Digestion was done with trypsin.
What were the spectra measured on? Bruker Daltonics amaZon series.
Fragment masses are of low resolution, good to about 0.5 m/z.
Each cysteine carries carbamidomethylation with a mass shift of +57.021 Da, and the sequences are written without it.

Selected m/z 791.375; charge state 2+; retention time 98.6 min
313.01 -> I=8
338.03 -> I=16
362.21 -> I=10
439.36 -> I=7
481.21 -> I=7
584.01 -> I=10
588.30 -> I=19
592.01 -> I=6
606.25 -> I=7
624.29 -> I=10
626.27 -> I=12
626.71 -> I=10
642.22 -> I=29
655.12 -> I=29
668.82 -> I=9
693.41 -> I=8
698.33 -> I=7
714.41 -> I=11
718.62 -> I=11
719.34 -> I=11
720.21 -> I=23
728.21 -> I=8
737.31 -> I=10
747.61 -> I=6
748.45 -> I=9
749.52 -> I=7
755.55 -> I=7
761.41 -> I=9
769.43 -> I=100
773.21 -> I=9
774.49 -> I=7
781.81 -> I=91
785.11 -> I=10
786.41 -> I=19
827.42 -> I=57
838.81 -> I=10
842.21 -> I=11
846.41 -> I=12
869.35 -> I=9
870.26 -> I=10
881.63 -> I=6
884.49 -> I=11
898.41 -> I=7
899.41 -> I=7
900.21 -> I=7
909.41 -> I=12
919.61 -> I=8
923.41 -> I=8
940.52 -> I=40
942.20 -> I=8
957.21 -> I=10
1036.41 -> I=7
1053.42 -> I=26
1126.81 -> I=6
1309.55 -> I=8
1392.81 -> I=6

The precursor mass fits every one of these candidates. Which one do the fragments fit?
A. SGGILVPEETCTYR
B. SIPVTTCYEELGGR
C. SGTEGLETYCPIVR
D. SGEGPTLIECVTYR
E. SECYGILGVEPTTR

Choice D, SGEGPTLIECVTYR.

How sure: 0.99
What each peak is:
  338.03 y2
  439.36 y3
  698.33 y5
  827.42 y6
  940.52 y7
  1053.42 y8
  626.27 y10++
  655.12 y11++
  719.34 y12++
  642.22 b7
  755.55 b8
  884.49 b9
  923.41 y7-NH3
  1036.41 y8-NH3
  313.01 b4-H2O
  624.29 b7-H2O
  737.31 b8-H2O